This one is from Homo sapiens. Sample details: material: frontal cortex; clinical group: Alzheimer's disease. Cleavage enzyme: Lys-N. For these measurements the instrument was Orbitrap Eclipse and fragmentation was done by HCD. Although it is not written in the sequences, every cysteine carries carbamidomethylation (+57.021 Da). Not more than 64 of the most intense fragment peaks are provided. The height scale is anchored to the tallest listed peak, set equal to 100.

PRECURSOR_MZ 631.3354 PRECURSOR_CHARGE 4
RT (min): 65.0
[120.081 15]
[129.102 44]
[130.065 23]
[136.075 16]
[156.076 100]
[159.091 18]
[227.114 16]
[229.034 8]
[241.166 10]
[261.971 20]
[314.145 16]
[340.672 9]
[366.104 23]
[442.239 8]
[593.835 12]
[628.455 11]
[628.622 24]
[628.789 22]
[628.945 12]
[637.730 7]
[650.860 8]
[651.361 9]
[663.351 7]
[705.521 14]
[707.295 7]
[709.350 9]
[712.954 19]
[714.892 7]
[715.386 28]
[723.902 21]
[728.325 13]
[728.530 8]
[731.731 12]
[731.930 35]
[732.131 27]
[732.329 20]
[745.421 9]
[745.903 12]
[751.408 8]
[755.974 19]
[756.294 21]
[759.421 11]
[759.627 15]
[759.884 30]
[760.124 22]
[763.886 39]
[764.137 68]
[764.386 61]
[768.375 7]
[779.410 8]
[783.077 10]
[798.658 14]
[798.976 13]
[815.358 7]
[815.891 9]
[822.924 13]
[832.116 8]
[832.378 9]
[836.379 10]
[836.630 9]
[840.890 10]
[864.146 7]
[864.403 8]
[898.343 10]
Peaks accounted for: 129.102: y1-H2O | 340.672: b6++ | 714.892: y13++ | 751.408: a7 | 779.410: b7 | 822.924: y15++
Match: KEGHVEVVSELLQREANVDAATK [0.60] or other [0.40]